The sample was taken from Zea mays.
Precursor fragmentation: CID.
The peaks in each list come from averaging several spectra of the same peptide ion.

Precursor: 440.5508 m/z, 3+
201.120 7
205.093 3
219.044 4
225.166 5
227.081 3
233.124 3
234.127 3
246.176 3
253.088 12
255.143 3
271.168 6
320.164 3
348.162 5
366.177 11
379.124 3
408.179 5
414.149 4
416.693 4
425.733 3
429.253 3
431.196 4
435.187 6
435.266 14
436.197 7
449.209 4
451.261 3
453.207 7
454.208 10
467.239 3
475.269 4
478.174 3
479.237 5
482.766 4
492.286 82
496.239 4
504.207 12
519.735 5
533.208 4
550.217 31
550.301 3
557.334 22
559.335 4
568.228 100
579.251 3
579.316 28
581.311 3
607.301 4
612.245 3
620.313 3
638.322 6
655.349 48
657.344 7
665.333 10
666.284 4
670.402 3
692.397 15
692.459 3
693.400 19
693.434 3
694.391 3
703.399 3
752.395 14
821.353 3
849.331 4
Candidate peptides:
* HDLSDPYGFLR (very high)
PTMs: none; Formula: C60H86N16O18; Calculated monoisotopic mass: 1318.6306 Da; Intensity explained: 57%; Cleavages seen: 7 of 10; Order not shown by the fragments: H1-D2, F9-R11
Interpreted peaks:
201.120 7 internal LS
205.093 3 internal GF
219.044 4 unknown
225.166 5 unknown
227.081 3 unknown
233.124 3 unknown
234.127 3 unknown
246.176 3 unknown
253.088 12 b(2)
255.143 3 unknown
271.168 6 y(2)-NH3
320.164 3 unknown
348.162 5 b(3)-H2O
366.177 11 b(3)
379.124 3 unknown
408.179 5 unknown
414.149 4 unknown
416.693 4 unknown
425.733 3 unknown
429.253 3 unknown
431.196 4 unknown
435.187 6 b(4)-H2O
435.266 14 y(3)
436.197 7 unknown
449.209 4 unknown
451.261 3 unknown
453.207 7 b(4)
454.208 10 unknown
467.239 3 unknown
475.269 4 y(4)-NH3
478.174 3 unknown
479.237 5 unknown
482.766 4 unknown
492.286 82 y(4)
496.239 4 unknown
504.207 12 unknown
519.735 5 unknown
533.208 4 unknown
550.217 31 b(5)-H2O
550.301 3 unknown
557.334 22 unknown
559.335 4 unknown
568.228 100 b(5)
579.251 3 unknown
579.316 28 unknown
581.311 3 unknown
607.301 4 unknown
612.245 3 unknown
620.313 3 unknown
638.322 6 y(5)-NH3
655.349 48 y(5)
657.344 7 unknown
665.333 10 unknown
666.284 4 unknown
670.402 3 unknown
692.397 15 unknown
692.459 3 unknown
693.400 19 unknown
693.434 3 unknown
694.391 3 unknown
703.399 3 unknown
752.395 14 y(6)
821.353 3 unknown
849.331 4 unknown